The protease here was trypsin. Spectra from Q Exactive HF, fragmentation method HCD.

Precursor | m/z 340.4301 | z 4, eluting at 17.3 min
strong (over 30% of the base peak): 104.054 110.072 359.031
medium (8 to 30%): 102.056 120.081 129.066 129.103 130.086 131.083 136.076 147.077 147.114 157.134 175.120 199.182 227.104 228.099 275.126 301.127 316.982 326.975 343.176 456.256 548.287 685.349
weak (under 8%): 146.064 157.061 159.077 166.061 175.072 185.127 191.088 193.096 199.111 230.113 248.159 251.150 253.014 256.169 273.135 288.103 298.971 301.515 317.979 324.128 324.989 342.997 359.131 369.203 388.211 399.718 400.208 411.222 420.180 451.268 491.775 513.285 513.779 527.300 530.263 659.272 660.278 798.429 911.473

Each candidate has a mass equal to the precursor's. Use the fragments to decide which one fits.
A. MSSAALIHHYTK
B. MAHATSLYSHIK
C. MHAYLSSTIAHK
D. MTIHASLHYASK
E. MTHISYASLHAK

A, MSSAALIHHYTK.

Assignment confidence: 99%
Matched peaks: 147.114 (y1); 248.159 (y2); 411.222 (y3); 548.287 (y4); 685.349 (y5); 343.176 (y5(2+)); 798.429 (y6); 399.718 (y6(2+)); 456.256 (y7(2+)); 491.775 (y8(2+)); 527.300 (y9(2+)); 129.103 (y1-H2O); 130.086 (y1-NH3); 530.263 (y4-H2O); 288.103 (b3-H2O); 191.088 (a2); 230.113 (int(SAA)); 388.211 (int(IHH)); 104.054 (immonium M); 110.072 (immonium H); 136.076 (immonium Y)